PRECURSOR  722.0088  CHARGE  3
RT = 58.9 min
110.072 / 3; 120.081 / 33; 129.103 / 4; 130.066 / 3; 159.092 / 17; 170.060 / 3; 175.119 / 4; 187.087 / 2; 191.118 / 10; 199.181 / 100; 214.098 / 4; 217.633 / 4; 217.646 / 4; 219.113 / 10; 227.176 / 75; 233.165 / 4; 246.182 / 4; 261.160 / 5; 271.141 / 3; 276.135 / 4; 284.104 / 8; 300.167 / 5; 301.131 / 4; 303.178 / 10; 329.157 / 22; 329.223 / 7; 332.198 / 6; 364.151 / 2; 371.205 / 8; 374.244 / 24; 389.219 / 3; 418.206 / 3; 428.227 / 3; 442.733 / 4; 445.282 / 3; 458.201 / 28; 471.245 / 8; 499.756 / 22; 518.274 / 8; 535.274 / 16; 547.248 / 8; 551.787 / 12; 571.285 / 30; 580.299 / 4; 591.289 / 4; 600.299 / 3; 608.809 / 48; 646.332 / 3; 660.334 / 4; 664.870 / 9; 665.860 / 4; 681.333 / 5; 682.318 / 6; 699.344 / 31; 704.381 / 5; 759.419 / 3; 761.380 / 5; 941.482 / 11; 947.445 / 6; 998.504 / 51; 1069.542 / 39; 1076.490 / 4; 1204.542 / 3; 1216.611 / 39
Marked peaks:
ion	m/z
y1 +R	175.119
y3 +GA	303.178
y4 +D	418.206
y5 +E	547.248
y6 +I	660.334
y7 +T	761.380
y9 +GE	947.445
y10 +E	1076.490
y11 +Q	1204.542
b2 +WN	301.131
b2-NH3	284.104
immonium F	120.081
immonium W	159.092
Suggested sequence: WNGFGGK[GG]VQEGETIEDGAR
Assignment confidence: 0.90
Modified residues: a diglycine remnant of ubiquitin on K7
Theoretical neutral mass: 2162.9981 Da
Backbone bonds with an ion: 10 of 18
Protein match: Oxidized purine nucleoside triphosphate hydrolase (NUDT1, P36639)
Position in protein: 32-50
Species: Homo sapiens
Measured neutral mass: 2163.005 Da
Order not shown by the fragments: W1-N2, G3-V8, G11-E12, G17-A18

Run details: Sampled organism(s): Homo sapiens. Cleavage enzyme: trypsin. Spectra were acquired by HCD fragmentation; the instrument was Q Exactive.